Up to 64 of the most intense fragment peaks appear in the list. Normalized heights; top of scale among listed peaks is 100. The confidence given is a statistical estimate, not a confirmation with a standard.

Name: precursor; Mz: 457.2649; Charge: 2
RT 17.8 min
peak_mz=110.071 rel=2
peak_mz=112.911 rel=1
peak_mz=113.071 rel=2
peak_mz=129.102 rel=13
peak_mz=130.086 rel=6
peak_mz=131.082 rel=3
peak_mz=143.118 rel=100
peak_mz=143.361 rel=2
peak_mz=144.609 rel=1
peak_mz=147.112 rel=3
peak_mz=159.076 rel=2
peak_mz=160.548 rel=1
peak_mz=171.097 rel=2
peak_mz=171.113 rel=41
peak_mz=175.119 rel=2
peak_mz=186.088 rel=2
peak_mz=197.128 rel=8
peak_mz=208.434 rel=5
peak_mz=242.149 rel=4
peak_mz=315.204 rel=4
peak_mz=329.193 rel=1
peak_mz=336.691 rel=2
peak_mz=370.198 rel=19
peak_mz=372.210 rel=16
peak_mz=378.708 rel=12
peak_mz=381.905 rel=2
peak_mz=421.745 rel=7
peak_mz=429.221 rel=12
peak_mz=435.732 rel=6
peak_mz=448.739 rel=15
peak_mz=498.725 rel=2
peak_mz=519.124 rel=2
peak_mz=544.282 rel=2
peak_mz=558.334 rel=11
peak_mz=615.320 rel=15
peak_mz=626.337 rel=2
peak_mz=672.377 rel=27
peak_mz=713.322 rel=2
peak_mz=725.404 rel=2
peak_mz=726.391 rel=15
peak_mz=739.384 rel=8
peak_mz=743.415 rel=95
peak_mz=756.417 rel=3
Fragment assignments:
mz,ion
129.102,y1-18
130.086,y1-17
143.118,a2
147.112,y1
171.113,b2
186.088,int(AN)
242.149,b3
315.204,y3
336.691,y6(2+)
372.210,y7(2+)
421.745,y8(2+)
429.221,int(ANSR)
558.334,y5
672.377,y6
725.404,y7-18
726.391,y7-17
743.415,y7
Plausible peptides:
1) AVANSRPAK, probability 0.99
Modifications: none
Chemical formula: C38H68N14O12
Monoisotopic mass: 912.5141 Da
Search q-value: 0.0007
Source protein: Vinculin (VCL, P18206)
Protein positions: 480-488
Species: Homo sapiens

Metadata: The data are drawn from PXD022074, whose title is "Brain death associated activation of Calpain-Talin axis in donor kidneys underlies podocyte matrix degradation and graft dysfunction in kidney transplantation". Species: Homo sapiens. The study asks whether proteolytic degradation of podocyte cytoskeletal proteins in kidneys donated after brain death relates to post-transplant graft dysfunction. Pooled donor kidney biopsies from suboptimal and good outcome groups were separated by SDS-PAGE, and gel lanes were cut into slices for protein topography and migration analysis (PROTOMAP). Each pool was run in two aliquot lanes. Recorded for this sample: run type: fraction series; material: kidney cortex biopsy, pooled; fraction: gel slice 07. Enzymatic digestion was performed using trypsin. MS used: Q Exactive HF.